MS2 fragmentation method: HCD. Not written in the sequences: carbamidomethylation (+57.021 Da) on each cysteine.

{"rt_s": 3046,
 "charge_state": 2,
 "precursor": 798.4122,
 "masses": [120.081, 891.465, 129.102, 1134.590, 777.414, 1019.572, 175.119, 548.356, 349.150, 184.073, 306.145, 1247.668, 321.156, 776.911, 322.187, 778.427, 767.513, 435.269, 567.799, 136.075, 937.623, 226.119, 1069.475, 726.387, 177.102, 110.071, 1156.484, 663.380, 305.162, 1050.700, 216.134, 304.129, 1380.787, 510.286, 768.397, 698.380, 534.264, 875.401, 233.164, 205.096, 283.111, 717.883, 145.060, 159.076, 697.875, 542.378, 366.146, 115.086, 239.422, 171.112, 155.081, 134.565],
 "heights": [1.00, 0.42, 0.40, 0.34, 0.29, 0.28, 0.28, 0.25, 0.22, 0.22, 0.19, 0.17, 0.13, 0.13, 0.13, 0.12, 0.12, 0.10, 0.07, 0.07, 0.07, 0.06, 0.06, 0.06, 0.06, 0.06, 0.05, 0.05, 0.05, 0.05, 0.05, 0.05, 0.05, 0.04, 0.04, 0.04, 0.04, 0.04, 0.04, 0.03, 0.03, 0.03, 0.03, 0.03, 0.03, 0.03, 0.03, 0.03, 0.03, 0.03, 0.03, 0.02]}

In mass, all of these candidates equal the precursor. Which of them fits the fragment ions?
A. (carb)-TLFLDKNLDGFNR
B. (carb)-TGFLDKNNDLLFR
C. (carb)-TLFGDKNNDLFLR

B, sequence (carb)-TGFLDKNNDLLFR.

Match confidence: high, 99%
Interpreted peaks:
- imm F, 120.081
- b_1, 145.060
- y_1, 175.119
- internal GF-CO, 177.102
- b_2-H2O, 184.073
- internal GF, 205.096
- y_2-NH3, 305.162
- a_3, 321.156
- y_2, 322.187
- b_3, 349.150
- y_3, 435.269
- y_8^2, 510.286
- y_4, 548.356
- y_9^2, 567.799
- y_5, 663.380
- y_11^2, 697.875
- y_11^2 M+1, 698.380
- y_12-NH3^2, 717.883
- y_12^2, 726.387
- y_6, 777.414
- y_7, 891.465
- y_8, 1019.572
- y_9, 1134.590
- y_10, 1247.668